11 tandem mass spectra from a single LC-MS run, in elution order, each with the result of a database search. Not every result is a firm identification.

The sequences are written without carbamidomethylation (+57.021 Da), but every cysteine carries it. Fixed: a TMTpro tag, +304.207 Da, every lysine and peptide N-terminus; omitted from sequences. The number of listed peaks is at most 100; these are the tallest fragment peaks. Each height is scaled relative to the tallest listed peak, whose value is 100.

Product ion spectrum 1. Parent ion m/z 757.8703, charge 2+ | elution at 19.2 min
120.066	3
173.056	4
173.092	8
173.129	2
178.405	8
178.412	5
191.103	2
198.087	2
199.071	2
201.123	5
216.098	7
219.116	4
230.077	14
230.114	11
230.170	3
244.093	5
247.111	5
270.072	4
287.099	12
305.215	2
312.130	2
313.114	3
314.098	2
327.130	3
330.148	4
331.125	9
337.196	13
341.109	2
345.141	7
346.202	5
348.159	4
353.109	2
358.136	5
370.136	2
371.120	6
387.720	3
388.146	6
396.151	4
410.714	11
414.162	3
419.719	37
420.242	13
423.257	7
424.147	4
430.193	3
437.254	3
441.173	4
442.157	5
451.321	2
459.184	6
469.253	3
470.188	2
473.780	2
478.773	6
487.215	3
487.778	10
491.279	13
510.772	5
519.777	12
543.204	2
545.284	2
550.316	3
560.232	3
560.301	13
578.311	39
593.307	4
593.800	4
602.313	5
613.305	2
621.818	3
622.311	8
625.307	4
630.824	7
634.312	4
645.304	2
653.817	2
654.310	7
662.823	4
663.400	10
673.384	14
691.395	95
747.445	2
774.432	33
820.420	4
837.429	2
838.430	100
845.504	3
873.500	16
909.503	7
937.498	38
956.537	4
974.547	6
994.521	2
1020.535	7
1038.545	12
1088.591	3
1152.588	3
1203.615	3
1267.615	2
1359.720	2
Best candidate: DASLM[+15.9949]VTNDGAT (confidence 0.99)
Modifications: oxidation on M5; Share of listed intensity explained: 68%; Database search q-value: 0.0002; Taxon: Homo sapiens; Order not shown by the fragments: none
Assignments:
120.066: y1
191.103: y2
420.242: b1
491.279: b2
578.311: b3
691.395: b4
838.430: b5
937.498: b6
1038.545: b7
1152.588: b8
1267.615: b9
173.092: y2-H2O
230.114: y3-H2O
345.141: y4-H2O
459.184: y5-H2O
560.232: y6-H2O
560.301: b3-H2O
673.384: b4-H2O
774.432: b5-CH4SO
820.420: b5-H2O
873.500: b6-CH4SO
974.547: b7-CH4SO
1020.535: b7-H2O
1088.591: b8-CH4SO
1203.615: b9-CH4SO
550.316: a3
663.400: a4
909.503: a6
173.056: int. DG
173.129: int. SL-CO
198.087: int. TN-H2O
201.123: int. SL
216.098: int. TN
219.116: int. M[+15.9949]V-CO
230.077: int. ND
244.093: int. DGA
247.111: int. M[+15.9949]V
287.099: int. NDG
313.114: int. TND-H2O
330.148: int. SLM[+15.9949]-H2O
331.125: int. TND
348.159: int. SLM[+15.9949]
358.136: int. NDGA
388.146: int. TNDG
430.193: int. VTND
305.215: whole tag

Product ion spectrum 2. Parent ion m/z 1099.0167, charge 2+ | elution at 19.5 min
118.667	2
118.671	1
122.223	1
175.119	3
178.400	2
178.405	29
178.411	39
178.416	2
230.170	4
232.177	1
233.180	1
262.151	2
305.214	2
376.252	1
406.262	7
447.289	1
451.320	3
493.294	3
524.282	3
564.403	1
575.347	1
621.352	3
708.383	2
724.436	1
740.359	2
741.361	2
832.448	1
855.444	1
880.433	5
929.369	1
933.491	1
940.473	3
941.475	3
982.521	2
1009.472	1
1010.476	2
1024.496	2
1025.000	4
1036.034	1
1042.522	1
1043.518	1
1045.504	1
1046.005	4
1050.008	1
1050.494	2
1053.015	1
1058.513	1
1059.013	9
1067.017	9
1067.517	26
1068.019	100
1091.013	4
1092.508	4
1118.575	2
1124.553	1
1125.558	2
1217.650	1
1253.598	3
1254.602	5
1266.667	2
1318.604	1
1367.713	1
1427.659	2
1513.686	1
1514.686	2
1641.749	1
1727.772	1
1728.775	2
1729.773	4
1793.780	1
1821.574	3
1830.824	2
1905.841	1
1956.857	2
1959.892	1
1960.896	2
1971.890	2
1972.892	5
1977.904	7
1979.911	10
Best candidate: TSQSGDEM[+15.9949]TSLSEYVSR (confidence 0.90)
Modifications: oxidation on M8; Share of listed intensity explained: 16%; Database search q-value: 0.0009; Taxon: Homo sapiens; Order not shown by the fragments: G5-D6, M8-T9, S10-L11, S12-E13, Y14-V15
Assignments:
175.119: y1
262.151: y2
524.282: y4
740.359: y6
940.473: y8
406.262: b1
493.294: b2
621.352: b3
708.383: b4
880.433: b6
1009.472: b7
1024.496: y9-NH3
1124.553: y10-CH4SO
1253.598: y11-CH4SO
1727.772: y16-CH4SO
1092.508: b8-CH4SO
1067.017: p-CH4SO²⁺
305.214: whole tag
941.475: y8+i
1728.775: y16-CH4SO+i

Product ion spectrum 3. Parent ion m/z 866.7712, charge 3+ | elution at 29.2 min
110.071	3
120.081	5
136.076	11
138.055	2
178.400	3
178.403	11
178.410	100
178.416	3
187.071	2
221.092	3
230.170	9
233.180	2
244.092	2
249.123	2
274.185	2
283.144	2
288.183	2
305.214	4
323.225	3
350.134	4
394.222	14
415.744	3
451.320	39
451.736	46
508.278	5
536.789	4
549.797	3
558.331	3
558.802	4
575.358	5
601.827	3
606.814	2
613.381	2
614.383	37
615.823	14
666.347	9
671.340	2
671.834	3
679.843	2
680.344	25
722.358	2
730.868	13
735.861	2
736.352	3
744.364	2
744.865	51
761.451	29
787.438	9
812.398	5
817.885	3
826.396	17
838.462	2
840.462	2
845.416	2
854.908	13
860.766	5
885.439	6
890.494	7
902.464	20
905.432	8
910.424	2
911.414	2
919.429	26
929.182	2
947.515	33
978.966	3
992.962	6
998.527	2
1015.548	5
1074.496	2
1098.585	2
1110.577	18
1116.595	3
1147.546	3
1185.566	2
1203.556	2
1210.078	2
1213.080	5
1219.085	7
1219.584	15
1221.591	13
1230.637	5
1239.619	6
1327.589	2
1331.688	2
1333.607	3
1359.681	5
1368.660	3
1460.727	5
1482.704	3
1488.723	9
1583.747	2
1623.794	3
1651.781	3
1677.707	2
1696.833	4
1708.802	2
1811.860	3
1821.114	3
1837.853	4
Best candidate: RNPDDITNEEYGEFYK (confidence 0.99)
Modifications: only the fixed ones; Share of listed intensity explained: 68%; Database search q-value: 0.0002; Taxon: Homo sapiens; Order not shown by the fragments: R1-N2, P3-D4
Assignments:
451.320: y1
614.383: y2
761.451: y3
890.494: y4
947.515: y5
1110.577: y6
1239.619: y7
1368.660: y8
1482.704: y9
1583.747: y10
1696.833: y11
1811.860: y12
575.358: b2
288.183: b2²⁺
787.438: b4
394.222: b4²⁺
902.464: b5
451.736: b5²⁺
1015.548: b6
508.278: b6²⁺
1116.595: b7
558.802: b7²⁺
1230.637: b8
615.823: b8²⁺
1359.681: b9
680.344: b9²⁺
1488.723: b10
744.865: b10²⁺
1651.781: b11
826.396: b11²⁺
1708.802: b12
854.908: b12²⁺
1837.853: b13
919.429: b13²⁺
992.962: b14²⁺
1074.496: b15²⁺
558.331: b2-NH3
885.439: b5-NH3
998.527: b6-NH3
1098.585: b7-H2O
549.797: b7-H2O²⁺
606.814: b8-H2O²⁺
671.340: b9-H2O²⁺
671.834: b9-NH3²⁺
735.861: b10-H2O²⁺
736.352: b10-NH3²⁺
817.885: b11-NH3²⁺
910.424: b13-H2O²⁺
1331.688: a9
1460.727: a10
1623.794: a11
860.766: p-H2O³⁺
187.071: int. GE
221.092: int. YG
244.092: int. NE
350.134: int. EYG
120.081: imm(F)
136.076: imm(Y)
305.214: whole tag

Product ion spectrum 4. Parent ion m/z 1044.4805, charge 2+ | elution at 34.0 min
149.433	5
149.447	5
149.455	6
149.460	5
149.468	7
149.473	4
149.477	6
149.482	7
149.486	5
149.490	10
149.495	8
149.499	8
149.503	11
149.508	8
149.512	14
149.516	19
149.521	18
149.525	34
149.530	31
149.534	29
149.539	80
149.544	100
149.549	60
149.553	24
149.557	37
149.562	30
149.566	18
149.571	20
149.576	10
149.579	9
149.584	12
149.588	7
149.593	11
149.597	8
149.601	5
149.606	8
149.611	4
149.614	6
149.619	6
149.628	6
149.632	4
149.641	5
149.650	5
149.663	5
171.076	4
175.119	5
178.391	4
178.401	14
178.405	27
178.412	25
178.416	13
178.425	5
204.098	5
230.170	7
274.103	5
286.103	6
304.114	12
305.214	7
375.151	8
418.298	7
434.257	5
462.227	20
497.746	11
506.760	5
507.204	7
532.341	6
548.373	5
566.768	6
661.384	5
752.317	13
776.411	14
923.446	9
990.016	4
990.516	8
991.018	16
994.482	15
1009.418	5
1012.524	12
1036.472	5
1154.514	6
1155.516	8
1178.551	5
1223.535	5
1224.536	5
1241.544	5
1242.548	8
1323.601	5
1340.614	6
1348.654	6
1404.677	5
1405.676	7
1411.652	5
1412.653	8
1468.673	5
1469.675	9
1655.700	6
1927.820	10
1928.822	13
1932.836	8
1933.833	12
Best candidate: LNEDM[+15.9949]ACSVAGITSDAN (confidence 0.90)
Modifications: oxidation on M5; Share of listed intensity explained: 13%; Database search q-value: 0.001; Taxon: Homo sapiens; Order not shown by the fragments: T13-D15, A16-N17
Assignments:
204.098: y2
507.204: y5
418.298: b1
532.341: b2
661.384: b3
776.411: b4
923.446: b5
994.482: b6
1154.514: b7
1241.544: b8
1340.614: b9
1411.652: b10
1468.673: b11
1223.535: b8-H2O
1404.677: b11-CH4SO
305.214: whole tag
1155.516: b7+i
1224.536: b8-H2O+i
1405.676: b11-CH4SO+i
1412.653: b10+i
1469.675: b11+i

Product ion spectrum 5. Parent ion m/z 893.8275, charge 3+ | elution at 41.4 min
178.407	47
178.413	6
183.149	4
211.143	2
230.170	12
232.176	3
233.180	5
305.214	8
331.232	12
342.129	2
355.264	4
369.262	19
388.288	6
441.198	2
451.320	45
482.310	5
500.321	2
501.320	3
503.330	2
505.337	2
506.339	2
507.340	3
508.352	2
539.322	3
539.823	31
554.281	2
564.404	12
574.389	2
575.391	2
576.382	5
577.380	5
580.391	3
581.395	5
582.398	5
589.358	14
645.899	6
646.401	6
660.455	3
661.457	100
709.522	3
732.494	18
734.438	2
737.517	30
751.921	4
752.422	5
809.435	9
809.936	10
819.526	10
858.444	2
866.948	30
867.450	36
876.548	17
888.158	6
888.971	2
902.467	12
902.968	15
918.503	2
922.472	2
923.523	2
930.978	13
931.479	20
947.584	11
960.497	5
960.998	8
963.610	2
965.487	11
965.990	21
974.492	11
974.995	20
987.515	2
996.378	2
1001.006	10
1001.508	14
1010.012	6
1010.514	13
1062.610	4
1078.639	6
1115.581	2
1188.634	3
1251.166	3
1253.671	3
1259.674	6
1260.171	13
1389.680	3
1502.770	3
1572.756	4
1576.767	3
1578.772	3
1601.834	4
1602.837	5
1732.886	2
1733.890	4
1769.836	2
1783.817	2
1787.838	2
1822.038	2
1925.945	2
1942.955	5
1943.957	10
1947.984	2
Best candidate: KPEDVLD[-18.0106]DDDAGSAPLK (confidence 0.45); or KPEDVLDD[-18.0106]DDAGSAPLK (confidence 0.45)
Taxon: Homo sapiens
Assignments, assuming the first:
451.320: y1
564.404: y2
661.457: y3
331.232: y3²⁺
732.494: y4
819.526: y5
876.548: y6
947.584: y7
1062.610: y8
1389.680: y11
1502.770: y12
1601.834: y13
1942.955: y16
737.517: b1
369.262: b1²⁺
963.610: b3
482.310: b3²⁺
1078.639: b4
539.823: b4²⁺
589.358: b5²⁺
645.899: b6²⁺
751.921: b8²⁺
809.435: b9²⁺
1732.886: b10
866.948: b10²⁺
902.467: b11²⁺
930.978: b12²⁺
1947.984: b13
974.492: b13²⁺
1010.012: b14²⁺
1925.945: y16-NH3
922.472: b12-NH3²⁺
965.487: b13-H2O²⁺
1001.006: b14-H2O²⁺
1001.508: b14-NH3²⁺
709.522: a1
888.158: p-NH3³⁺
183.149: int. PL-CO
211.143: int. PL
342.129: int. PED
441.198: int. PEDV
554.281: int. PEDVL
305.214: whole tag
646.401: b6²⁺+i
752.422: b8²⁺+i
809.936: b9²⁺+i
867.450: b10²⁺+i
902.968: b11²⁺+i
931.479: b12²⁺+i
965.990: b13-H2O²⁺+i
974.995: b13²⁺+i
1010.514: b14²⁺+i
1602.837: y13+i
1733.890: b10+i
1943.957: y16+i

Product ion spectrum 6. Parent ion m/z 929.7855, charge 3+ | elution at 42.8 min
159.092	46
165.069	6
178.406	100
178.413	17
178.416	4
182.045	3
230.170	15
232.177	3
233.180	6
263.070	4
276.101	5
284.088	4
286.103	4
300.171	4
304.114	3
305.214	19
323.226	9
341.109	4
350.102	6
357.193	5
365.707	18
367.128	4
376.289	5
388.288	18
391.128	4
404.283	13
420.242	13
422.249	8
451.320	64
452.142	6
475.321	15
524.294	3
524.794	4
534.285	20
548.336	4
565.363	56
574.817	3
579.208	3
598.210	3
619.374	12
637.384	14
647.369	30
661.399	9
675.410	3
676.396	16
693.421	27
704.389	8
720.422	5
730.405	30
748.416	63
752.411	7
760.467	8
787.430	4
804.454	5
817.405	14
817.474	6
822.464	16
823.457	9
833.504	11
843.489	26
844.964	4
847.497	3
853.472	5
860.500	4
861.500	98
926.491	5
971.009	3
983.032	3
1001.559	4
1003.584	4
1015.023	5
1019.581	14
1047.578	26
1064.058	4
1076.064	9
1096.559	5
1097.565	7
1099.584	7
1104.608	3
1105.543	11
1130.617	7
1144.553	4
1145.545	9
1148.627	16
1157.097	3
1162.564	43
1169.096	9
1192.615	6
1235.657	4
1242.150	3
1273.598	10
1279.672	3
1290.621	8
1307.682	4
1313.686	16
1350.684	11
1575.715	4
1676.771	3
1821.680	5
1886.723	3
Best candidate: DNLTLWTSDM[+15.9949]QGD[-18.0106]GEEQNK (confidence 0.55); or DNLTLWTSDM[+15.9949]QGDGE[-18.0106]EQNK (confidence 0.30)
Taxon: Homo sapiens
Assignments, assuming the first:
451.320: y1
565.363: y2
693.421: y3
822.464: y4
1105.543: y7
1162.564: y8
1290.621: y9
420.242: b1
534.285: b2
647.369: b3
748.416: b4
861.500: b5
1047.578: b6
1148.627: b7
1235.657: b8
1350.684: b9
548.336: y2-NH3
675.410: y3-H2O
676.396: y3-NH3
804.454: y4-H2O
1144.553: y8-H2O
1145.545: y8-NH3
1273.598: y9-NH3
1575.715: y12-CH4SO
1676.771: y13-CH4SO
730.405: b4-H2O
843.489: b5-H2O
1130.617: b7-H2O
619.374: a3
720.422: a4
833.504: a5
1019.581: a6
263.070: int. DM[+15.9949]
276.101: int. M[+15.9949]Q
284.088: int. D[-18.0106]GE
286.103: int. TSD-H2O
300.171: int. LW
304.114: int. TSD
341.109: int. GD[-18.0106]GE
350.102: int. SDM[+15.9949]
391.128: int. DM[+15.9949]Q
159.092: imm(W)
305.214: whole tag

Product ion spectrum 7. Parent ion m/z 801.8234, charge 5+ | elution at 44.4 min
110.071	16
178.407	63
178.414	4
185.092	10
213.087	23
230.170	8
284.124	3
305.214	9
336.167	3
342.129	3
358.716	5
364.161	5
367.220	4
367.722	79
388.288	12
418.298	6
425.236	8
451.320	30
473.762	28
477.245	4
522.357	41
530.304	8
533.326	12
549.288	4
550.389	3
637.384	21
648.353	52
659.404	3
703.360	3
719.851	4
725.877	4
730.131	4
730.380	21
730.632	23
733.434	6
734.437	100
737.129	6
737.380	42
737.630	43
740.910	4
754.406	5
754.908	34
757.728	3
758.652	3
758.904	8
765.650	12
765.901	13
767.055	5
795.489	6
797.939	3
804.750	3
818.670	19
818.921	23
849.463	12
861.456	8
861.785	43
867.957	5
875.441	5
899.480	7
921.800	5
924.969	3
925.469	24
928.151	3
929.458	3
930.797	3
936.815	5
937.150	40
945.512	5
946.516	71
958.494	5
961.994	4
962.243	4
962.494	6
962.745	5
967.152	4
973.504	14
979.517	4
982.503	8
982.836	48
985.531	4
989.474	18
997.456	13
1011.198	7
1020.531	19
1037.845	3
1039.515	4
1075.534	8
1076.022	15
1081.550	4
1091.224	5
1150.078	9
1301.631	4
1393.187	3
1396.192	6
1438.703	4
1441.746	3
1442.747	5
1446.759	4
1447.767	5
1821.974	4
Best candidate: IDDPT[+27.9949]DSKPEDWDKPEHIPDPDAK (confidence 0.80); or IDDPTDS[+27.9949]KPEDWDKPEHIPDPDAK (confidence 0.05)
Taxon: Homo sapiens
Assignments, assuming the first:
451.320: y1
522.357: y2
637.384: y3
734.437: y4
367.722: y4²⁺
849.463: y5
425.236: y5²⁺
946.516: y6
473.762: y6²⁺
530.304: y7²⁺
757.728: y14³⁺
418.298: b1
533.326: b2
648.353: b3
989.474: b6
754.908: b8²⁺
867.957: b10²⁺
925.469: b11²⁺
1076.022: b13²⁺
861.785: b14³⁺
937.150: b16³⁺
982.836: b17³⁺
1020.531: b18³⁺
1091.224: b20³⁺
358.716: y4-H2O²⁺
185.092: int. DP-CO
213.087: int. DP
284.124: int. PDA
342.129: int. DPT[+27.9949]
364.161: int. PEH
477.245: int. PEHI
659.404: int. KPE
1075.534: int. PEDWDK
110.071: imm(H)
305.214: whole tag

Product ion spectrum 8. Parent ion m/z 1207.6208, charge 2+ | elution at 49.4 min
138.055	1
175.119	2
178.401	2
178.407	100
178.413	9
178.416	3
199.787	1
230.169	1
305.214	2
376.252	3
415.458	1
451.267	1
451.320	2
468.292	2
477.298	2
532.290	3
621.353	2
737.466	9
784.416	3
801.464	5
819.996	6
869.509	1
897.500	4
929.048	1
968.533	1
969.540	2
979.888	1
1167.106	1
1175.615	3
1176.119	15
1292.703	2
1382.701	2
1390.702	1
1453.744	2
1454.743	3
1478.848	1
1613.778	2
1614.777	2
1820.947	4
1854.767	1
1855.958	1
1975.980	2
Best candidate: ATGSYIAGTNGNSN[+0.9840]GLVPM[+15.9949]LR (confidence 0.75); or ATGSYIAGTN[+0.9840]GNSNGLVPM[+15.9949]LR (confidence 0.10)
Taxon: Homo sapiens
Assignments, assuming the first:
175.119: y1
532.290: y4
801.464: y7
376.252: b1
477.298: b2
621.353: b4
784.416: b5
897.500: b6
968.533: b7
1613.778: b14
468.292: y4-CH4SO
737.466: y7-CH4SO
1382.701: y14-CH4SO
1453.744: y15-CH4SO
869.509: a6
1175.615: p-CH4SO²⁺
305.214: whole tag
1454.743: y15-CH4SO+i
1614.777: b14+i

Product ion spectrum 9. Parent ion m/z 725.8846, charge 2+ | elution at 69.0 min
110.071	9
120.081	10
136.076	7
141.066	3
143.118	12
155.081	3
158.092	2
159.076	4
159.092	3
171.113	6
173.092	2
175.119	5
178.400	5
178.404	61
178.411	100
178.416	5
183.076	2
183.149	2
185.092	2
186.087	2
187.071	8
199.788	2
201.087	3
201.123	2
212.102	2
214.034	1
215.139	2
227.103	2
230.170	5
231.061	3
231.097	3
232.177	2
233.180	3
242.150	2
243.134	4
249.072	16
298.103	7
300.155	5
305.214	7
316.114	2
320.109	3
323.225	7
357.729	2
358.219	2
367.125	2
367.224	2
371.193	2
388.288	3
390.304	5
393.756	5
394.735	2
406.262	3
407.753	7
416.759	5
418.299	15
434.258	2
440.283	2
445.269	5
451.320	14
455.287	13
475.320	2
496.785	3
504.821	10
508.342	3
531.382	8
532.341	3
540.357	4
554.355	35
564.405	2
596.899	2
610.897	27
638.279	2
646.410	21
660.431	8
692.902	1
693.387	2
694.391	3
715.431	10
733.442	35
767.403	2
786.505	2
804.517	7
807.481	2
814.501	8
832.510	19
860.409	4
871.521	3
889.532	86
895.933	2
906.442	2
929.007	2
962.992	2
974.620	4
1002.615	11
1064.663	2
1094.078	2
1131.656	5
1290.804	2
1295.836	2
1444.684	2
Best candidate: ILDSVGIEADD (confidence 0.99)
Modifications: only the fixed ones; Share of listed intensity explained: 36%; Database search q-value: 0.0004; Taxon: Homo sapiens; Order not shown by the fragments: none
Assignments:
249.072: y2
320.109: y3
418.299: b1
531.382: b2
646.410: b3
733.442: b4
832.510: b5
889.532: b6
1002.615: b7
1131.656: b8
231.061: y2-H2O
715.431: b4-H2O
814.501: b5-H2O
871.521: b6-H2O
390.304: a1
804.517: a5
974.620: a7
298.103: int. EAD-H2O
300.155: int. GIE
316.114: int. EAD
371.193: int. GIEA
305.214: whole tag

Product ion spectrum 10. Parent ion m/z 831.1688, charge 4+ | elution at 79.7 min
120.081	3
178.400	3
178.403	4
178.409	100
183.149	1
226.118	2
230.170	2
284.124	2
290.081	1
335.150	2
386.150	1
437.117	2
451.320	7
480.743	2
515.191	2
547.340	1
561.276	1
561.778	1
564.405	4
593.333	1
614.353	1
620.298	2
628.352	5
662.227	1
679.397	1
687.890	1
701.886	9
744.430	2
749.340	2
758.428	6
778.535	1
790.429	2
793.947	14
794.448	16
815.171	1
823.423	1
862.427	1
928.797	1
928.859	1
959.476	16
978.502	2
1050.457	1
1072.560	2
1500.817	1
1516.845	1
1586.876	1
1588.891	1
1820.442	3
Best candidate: KCGETAFIAPQ[+0.9840]CEM[+15.9949]IPIEWVCR selected as M+1 (confidence 0.55); or KCGETAFIAPQCEM[+15.9949]IPIEWVCR selected as M+2 (confidence 0.35)
Taxon: Homo sapiens
Assignments, assuming the first:
335.150: y2
620.298: y4
749.340: y5
862.427: y6
959.476: y7
1072.560: y8
628.352: b6²⁺
701.886: b7²⁺
758.428: b8²⁺
1586.876: b9
793.947: b9²⁺
978.502: b12-NH3²⁺
437.117: int. CEM[+15.9949]
120.081: imm(F)
794.448: b9²⁺+i

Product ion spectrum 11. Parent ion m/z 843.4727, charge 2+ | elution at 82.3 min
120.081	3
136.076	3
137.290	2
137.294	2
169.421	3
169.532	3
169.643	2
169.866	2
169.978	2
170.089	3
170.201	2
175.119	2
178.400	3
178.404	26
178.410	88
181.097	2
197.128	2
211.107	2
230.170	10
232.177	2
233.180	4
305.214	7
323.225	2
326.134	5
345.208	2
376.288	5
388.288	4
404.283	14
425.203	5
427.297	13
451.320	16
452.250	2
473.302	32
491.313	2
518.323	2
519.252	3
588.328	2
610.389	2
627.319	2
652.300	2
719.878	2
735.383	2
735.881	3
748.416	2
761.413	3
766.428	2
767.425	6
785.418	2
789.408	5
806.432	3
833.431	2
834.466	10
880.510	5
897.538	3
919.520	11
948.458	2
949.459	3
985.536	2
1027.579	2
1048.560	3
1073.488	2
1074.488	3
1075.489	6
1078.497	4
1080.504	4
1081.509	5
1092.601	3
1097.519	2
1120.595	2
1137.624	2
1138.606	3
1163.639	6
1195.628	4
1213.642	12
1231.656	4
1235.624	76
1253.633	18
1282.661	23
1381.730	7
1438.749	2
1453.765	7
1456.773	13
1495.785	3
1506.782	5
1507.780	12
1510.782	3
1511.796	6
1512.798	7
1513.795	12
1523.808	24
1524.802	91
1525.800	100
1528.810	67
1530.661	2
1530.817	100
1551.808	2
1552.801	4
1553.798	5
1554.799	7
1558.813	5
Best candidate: VSFELFADK and a sodium ion in place of a proton (+21.982 Da), position not fixed by the fragments (confidence 0.90)
Taxon: Homo sapiens
Assignments:
451.320: y1
588.328: y2
806.432: y4
919.520: y5
1048.560: y6
1195.628: y7
1282.661: y8
404.283: b1
491.313: b2
767.425: b4
880.510: b5
1027.579: b6
1235.624: b8
789.408: y4-NH3
473.302: b2-H2O
376.288: a1
610.389: a3
834.466: p-H2O²⁺
120.081: imm(F)
305.214: whole tag

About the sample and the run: Sample species: Homo sapiens. Sample conditions: strain: HCT116; material: cell lysate; extract: soluble fraction after 48-58 °C heat gradient; multiplexed treatments: water control, O-acetyl-ADP-ribose, ADP-ribose, nicotinamide, NAD, AMP (1 mM each). Proteins were digested with trypsin. How were the spectra acquired? On Orbitrap Fusion Lumos, using HCD.